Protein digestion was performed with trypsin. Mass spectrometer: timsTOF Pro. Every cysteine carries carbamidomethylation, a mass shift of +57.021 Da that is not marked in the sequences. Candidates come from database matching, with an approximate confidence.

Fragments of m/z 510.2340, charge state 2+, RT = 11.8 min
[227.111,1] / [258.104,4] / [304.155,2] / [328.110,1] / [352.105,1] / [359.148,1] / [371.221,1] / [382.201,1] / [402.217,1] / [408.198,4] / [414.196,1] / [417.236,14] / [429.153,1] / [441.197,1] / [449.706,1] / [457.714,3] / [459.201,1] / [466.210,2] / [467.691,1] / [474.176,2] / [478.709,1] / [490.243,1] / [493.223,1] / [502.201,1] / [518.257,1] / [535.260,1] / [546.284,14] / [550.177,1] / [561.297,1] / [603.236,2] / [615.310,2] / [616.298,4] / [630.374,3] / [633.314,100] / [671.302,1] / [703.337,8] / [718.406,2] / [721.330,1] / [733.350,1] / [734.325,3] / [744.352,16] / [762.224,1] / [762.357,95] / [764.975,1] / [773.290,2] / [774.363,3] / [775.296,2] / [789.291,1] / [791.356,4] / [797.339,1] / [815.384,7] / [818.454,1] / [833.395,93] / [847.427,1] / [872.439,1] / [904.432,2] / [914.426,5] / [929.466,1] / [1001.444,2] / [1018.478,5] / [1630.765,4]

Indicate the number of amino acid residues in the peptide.
Residues: 9.

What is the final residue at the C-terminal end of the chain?
The residue is arginine (R).

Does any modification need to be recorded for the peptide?
No, nothing to report.

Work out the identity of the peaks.
304.16 = y2+, 417.24 = y3+, 546.28 = y4+, 633.31 = y5+, 762.36 = y6+, 833.40 = y7+, 904.43 = y8+, 258.10 = b3+, 474.18 = b5+, 615.31 = y5-H2O+, 616.30 = y5-NH3+, 744.35 = y6-H2O+, 815.38 = y7-H2O+, 408.20 = y7-H2O++

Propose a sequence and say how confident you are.
DAAESELER - secure